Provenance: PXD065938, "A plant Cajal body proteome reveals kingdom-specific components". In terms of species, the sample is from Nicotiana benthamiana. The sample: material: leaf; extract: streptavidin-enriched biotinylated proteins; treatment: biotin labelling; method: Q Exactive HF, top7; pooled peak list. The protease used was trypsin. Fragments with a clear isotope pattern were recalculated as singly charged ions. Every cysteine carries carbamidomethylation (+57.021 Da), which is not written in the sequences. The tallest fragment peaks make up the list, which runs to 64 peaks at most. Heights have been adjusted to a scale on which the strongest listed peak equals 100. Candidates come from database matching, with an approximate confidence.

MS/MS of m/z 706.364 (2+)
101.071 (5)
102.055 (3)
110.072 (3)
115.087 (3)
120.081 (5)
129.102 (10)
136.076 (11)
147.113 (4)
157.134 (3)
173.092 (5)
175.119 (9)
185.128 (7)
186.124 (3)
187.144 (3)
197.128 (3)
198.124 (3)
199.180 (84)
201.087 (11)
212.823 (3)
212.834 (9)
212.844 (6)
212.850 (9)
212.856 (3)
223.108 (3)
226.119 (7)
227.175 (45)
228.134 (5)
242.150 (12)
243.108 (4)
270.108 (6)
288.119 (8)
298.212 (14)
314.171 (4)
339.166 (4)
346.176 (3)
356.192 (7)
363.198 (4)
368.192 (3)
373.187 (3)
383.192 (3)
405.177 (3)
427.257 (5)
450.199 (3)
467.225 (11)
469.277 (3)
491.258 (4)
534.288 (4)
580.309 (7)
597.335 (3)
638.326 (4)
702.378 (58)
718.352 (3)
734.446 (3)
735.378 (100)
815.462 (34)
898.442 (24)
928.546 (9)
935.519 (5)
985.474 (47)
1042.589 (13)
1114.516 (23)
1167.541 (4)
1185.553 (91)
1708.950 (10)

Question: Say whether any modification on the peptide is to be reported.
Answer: Negative.

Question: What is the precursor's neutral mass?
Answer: By the relation M = (m/z − 1.00728) × 2, M is 1410.713 Da.

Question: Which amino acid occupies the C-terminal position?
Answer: Arginine (R)

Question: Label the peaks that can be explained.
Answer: 175.12 (y1); 363.20 (y3); 491.26 (y4); 638.33 (y5); 735.38 (y6); 368.19 (y6^2); 898.44 (y7); 985.47 (y8); 1114.52 (y9); 1185.55 (y10); 227.18 (b2); 298.21 (b3); 427.26 (b4); 346.18 (y3-17); 718.35 (y6-17); 1167.54 (y10-18); 199.18 (a2); 157.13 (internal IA-28); 173.09 (internal AE-28); 185.13 (internal IA); 201.09 (internal AE); 270.11 (internal AES-18); 288.12 (internal AES); 314.17 (internal IAE); 373.19 (internal PFQ); 101.07 (imm. Q); 102.06 (imm. E); 120.08 (imm. F); 136.08 (imm. Y)

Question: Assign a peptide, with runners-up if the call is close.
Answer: {"LIAESYPFQTSR": 0.99}

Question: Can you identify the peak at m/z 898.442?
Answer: m/z 898.442 is due to y7, that is, the last 7 residues (YPFQTSR), charge 1+.

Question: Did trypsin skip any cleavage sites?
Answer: No site was missed.

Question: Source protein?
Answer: Molybdenum cofactor sulfurase-like (LOC104229177, A0A1U7WZK9, Nicotiana sylvestris), residues 207 to 218; it is shared, with other genes numbering 2.

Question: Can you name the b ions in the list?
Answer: b2, b3 and b4.